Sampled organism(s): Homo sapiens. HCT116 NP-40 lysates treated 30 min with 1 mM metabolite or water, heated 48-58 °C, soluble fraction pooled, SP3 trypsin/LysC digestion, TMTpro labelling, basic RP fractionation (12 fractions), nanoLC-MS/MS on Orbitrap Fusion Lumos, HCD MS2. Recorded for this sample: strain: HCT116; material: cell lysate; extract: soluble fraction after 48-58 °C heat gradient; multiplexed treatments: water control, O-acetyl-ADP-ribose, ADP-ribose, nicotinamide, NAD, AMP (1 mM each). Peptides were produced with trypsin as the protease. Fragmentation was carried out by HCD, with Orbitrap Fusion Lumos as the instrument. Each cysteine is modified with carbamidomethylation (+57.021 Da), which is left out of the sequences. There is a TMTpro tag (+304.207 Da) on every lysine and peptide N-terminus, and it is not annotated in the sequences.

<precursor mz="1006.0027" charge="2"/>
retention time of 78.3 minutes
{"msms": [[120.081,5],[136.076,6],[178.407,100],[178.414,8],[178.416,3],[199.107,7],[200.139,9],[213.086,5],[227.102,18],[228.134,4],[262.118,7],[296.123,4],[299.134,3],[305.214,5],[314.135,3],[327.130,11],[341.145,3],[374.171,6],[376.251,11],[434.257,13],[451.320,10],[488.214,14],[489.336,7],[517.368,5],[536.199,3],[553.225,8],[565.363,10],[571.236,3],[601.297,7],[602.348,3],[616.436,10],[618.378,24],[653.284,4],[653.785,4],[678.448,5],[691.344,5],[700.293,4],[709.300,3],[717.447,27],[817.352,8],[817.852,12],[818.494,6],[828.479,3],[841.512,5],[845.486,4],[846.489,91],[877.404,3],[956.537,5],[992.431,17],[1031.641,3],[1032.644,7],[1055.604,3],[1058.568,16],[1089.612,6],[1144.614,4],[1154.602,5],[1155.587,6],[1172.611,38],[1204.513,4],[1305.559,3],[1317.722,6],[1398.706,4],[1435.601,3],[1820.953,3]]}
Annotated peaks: 376.251 b1 | 489.336 b2 | 618.378 b3 | 717.447 b4 | 846.489 b5 | 1058.568 b7 | 1172.611 b8 | 1398.706 b10 | 828.479 b5-H2O | 1154.602 b8-H2O | 1155.587 b8-NH3 | 818.494 a5 | 1144.614 a8 | 327.130 int PDN | 341.145 int NPE | 374.171 int PEF | 488.214 int NPEF | 553.225 int PDNPE | 601.297 int PEFNI | 700.293 int PDNPEF | 120.081 immonium F | 136.076 immonium Y | 305.214 whole tag
ID: ALEVEPDNPEFNIGY - almost certain, 99%
Modified residues: only the fixed ones
Formula: C85[13C]7H136N18[15N]2O30
Precursor error: +0.1 ppm
Explained intensity: 48%
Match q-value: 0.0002
Protein: Interferon-induced protein with tetratricopeptide repeats 5 (IFIT5, Q13325)
Species: Homo sapiens
Measured neutral mass: 2009.991 Da